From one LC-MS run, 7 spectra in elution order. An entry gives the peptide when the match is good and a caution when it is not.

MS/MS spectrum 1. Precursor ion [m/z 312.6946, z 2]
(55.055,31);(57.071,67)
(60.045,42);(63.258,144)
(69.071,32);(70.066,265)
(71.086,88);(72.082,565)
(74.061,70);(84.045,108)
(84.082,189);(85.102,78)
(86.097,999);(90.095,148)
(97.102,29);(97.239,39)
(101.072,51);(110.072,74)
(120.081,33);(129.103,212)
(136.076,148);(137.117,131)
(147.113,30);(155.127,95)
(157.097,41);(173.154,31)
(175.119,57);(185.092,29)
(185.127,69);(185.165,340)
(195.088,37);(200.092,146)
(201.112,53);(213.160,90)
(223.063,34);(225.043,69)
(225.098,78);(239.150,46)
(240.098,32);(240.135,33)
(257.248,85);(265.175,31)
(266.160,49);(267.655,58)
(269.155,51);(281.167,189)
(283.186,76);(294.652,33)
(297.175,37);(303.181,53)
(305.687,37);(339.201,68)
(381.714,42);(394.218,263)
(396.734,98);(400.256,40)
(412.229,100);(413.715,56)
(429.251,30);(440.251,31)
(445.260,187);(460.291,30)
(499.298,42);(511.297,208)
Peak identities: none
Call: none found

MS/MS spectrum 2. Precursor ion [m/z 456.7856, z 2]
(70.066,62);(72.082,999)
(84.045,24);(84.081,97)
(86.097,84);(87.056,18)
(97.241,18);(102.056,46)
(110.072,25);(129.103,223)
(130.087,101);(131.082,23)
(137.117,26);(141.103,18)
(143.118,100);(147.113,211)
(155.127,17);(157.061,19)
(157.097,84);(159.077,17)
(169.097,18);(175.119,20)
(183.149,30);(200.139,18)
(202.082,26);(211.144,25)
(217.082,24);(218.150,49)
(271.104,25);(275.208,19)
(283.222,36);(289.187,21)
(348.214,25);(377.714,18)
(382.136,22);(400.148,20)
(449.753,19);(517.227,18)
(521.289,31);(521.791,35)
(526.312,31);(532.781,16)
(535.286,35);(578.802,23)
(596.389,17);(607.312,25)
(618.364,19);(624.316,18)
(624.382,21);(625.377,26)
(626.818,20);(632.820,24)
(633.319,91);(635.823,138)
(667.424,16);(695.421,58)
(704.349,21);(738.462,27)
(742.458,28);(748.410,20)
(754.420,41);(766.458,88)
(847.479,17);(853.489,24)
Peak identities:
147.113,y1 +K
218.150,y2 +A
289.187,y3 +A
742.458,y7
624.382,b6
695.421,b7 +A
348.214,b7²⁺
766.458,b8 +A
129.103,y1-H2O
130.087,y1-NH3
200.139,y2-H2O
143.118,a2
596.389,a6
667.424,a7
738.462,a8
70.066,imm(P)
84.081,imm(K-NH3)
86.097,imm(L/I)
Call: GISRPIAAK
Certainty: moderate

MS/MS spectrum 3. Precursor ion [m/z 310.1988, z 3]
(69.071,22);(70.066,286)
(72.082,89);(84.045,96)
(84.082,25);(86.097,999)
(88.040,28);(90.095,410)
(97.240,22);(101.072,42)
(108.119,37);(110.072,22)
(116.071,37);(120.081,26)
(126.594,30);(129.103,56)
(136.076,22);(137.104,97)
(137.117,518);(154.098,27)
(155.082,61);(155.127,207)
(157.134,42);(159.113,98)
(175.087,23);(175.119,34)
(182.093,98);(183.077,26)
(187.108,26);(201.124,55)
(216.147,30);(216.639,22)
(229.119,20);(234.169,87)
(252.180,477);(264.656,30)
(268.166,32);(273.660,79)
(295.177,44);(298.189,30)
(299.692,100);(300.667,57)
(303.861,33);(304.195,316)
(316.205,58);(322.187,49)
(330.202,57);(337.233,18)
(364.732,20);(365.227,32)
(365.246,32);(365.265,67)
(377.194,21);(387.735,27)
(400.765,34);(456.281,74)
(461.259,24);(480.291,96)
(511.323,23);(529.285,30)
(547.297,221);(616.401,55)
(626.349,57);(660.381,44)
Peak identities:
175.119,y1 +R
273.660,y4²⁺ +TNR
330.202,y5²⁺ +I
299.692,b5²⁺
529.285,y4-NH3
264.656,y4-H2O²⁺
252.180,b2-H2O
126.594,b2-H2O²⁺
365.265,b3-H2O
304.195,precursor-H2O³⁺
86.097,imm(L/I)
Call: IRITNRR
Certainty: very low

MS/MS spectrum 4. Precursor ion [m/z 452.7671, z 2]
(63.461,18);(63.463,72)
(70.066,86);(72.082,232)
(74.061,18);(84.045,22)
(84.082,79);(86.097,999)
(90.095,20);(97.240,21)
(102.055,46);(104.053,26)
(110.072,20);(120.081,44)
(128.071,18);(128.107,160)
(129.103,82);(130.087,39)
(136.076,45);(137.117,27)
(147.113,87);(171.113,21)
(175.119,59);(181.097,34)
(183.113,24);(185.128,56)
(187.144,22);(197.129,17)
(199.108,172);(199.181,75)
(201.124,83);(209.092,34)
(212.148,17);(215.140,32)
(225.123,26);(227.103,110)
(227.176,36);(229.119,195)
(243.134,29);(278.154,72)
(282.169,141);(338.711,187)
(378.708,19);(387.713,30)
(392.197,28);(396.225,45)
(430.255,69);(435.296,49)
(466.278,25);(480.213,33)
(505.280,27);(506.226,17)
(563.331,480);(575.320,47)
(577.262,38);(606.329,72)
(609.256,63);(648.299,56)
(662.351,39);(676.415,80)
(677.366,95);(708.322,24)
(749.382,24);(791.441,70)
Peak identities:
175.119,y1 +R
466.278,y3 +YK
563.331,y4 +P
282.169,y4²⁺
676.415,y5 +I
338.711,y5²⁺
791.441,y6 +D
396.225,y6²⁺
229.119,b2 +ID
387.713,y6-NH3²⁺
201.124,a2
70.066,imm(P)
84.082,imm(K-NH3)
86.097,imm(L/I)
136.076,imm(Y)
Call: IDIPYKR
Certainty: moderate

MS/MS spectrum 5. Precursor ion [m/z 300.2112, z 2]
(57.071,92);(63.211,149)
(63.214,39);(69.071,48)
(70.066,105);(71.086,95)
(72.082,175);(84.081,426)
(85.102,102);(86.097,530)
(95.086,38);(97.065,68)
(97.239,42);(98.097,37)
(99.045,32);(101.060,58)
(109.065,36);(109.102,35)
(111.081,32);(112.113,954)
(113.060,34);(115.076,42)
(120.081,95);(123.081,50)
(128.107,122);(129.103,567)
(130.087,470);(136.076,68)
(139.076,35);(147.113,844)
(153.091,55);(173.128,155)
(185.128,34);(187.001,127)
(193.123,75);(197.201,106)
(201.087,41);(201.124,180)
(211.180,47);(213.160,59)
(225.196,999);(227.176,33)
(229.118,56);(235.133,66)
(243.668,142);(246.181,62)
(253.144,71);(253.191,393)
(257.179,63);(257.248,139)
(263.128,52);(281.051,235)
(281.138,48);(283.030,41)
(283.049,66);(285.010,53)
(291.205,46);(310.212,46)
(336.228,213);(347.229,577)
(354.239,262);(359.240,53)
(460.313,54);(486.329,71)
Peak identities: none
Call: unknown

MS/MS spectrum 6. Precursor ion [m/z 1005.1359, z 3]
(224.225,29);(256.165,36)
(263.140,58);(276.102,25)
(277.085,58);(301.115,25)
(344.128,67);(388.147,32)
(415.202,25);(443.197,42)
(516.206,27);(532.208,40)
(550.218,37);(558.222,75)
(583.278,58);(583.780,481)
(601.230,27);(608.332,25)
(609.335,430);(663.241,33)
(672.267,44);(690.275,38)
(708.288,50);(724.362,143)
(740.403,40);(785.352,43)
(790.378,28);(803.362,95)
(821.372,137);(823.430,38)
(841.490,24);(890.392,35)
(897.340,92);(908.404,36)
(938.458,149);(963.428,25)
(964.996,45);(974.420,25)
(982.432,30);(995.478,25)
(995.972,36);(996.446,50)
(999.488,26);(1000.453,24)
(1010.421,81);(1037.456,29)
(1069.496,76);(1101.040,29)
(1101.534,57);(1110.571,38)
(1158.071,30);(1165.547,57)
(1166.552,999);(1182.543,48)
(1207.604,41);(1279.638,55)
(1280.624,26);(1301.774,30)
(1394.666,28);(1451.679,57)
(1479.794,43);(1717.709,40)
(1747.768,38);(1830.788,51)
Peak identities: none
Call: not identified

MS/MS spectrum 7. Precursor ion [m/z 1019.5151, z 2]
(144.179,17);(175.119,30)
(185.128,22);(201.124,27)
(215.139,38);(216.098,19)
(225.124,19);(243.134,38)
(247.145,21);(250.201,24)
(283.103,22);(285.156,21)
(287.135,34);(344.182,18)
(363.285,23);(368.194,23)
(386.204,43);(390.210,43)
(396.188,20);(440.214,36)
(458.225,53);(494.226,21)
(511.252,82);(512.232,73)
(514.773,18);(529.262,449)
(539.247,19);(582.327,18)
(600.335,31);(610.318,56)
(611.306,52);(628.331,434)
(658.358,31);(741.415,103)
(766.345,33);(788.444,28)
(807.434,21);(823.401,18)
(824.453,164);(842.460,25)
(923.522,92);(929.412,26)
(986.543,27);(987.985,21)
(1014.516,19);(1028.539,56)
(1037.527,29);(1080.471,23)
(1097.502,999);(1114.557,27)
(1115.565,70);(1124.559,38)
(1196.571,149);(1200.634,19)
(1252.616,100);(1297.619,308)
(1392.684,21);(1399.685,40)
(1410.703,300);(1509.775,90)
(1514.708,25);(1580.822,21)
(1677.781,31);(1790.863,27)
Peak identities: none
Call: no reliable match

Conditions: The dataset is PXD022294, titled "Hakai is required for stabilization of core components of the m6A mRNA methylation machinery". Sample origin: Drosophila melanogaster. The study asks how the E3 ubiquitin ligase Hakai contributes to the m6A mRNA methyltransferase complex in Drosophila S2R+ cells. Proteome analyses compared Hakai-depleted cells with lacZ dsRNA control cells using SILAC forward and reverse label swaps, and label-free proteomes were acquired for control knockdowns. Recorded for this sample: strain: S2R+; material: cells; silac mix: Hakai knockdown (heavy) vs lacZ control knockdown (light), forward. The protease used was trypsin. Acquired on Q Exactive Plus with HCD.